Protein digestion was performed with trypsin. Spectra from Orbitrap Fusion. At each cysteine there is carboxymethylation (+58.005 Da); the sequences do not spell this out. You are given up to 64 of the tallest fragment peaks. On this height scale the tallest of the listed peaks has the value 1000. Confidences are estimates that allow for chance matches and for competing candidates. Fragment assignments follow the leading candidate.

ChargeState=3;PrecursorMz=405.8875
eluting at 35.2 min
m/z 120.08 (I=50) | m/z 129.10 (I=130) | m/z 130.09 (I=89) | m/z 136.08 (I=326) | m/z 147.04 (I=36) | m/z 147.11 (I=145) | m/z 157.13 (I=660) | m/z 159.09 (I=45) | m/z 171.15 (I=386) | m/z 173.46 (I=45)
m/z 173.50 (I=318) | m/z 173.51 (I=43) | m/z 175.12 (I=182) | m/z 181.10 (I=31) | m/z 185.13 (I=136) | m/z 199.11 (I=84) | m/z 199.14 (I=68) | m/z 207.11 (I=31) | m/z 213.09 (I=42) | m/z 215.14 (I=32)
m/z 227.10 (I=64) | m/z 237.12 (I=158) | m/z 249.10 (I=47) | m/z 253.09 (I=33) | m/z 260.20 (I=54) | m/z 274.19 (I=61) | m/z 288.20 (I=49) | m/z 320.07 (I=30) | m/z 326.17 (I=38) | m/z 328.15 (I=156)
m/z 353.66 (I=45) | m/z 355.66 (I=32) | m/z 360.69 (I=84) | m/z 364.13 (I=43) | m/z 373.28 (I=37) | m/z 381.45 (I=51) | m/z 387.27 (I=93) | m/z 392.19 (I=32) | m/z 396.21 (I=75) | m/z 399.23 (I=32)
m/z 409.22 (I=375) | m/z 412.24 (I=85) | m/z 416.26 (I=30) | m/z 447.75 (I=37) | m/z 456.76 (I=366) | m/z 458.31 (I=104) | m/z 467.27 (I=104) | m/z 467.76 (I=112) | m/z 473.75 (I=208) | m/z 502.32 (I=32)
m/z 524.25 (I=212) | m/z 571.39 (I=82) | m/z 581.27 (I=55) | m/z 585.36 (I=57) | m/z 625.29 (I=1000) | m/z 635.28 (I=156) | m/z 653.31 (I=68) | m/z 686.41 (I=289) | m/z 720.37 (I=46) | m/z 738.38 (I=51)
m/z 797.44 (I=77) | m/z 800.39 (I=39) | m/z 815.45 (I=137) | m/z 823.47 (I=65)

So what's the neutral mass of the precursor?
Taking the proton mass 1.00728 off the m/z and then multiplying by 3 gives 1214.641 Da.

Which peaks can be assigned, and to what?
m/z 136.08: immonium Y
m/z 175.12: y(1)
m/z 237.12: a(2)
m/z 467.76: y(8)-NH3++
m/z 467.27: y(8)-H2O++
m/z 458.31: y(4)
m/z 387.27: y(3)
m/z 412.24: y(7)++
m/z 571.39: y(5)
m/z 823.47: y(7)
m/z 274.19: y(2)

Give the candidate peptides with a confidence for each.
TYQHDLALVR
Confidence in the match: very strong
Other possibilities: nothing close